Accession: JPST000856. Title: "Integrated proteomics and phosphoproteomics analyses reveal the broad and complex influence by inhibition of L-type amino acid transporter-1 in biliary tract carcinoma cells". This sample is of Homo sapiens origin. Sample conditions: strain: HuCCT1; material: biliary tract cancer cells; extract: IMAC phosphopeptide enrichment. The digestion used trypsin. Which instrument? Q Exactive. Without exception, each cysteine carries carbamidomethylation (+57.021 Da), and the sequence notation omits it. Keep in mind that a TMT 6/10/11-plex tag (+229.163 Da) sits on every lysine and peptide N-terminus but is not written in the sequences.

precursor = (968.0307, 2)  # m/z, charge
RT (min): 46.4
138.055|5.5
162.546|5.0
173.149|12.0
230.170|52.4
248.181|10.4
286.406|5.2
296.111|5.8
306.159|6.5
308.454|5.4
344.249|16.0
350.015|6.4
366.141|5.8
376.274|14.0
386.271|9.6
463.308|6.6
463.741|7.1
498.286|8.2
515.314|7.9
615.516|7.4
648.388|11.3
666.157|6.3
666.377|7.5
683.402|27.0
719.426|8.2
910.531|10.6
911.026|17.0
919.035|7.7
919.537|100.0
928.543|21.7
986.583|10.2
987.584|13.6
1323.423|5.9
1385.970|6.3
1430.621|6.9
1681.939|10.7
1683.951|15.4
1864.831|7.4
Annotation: intact tag (230.170); y1 (376.274); b1 (386.271); y2 (463.308); b2-17 (498.286); b2 (515.314); y4 (648.388); b4-98 (683.402); y5 (719.426); prec-98^2 (919.035); y8 (986.583)
Peptide: REVS[+79.9663]PAPAVAGQSK
Confidence in the match: very strong
Also possible: none
Mods: phosphorylation on S4
Calculated monoisotopic mass: 1934.0392 Da
Error: +3.9 ppm
Explained intensity: 33%
Bonds covered: 7 of 13
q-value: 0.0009
Protein match: Signal-induced proliferation-associated 1-like protein 3 (SIPA1L3, O60292)
Protein positions: 1361-1374
Neutral mass: 1934.047 Da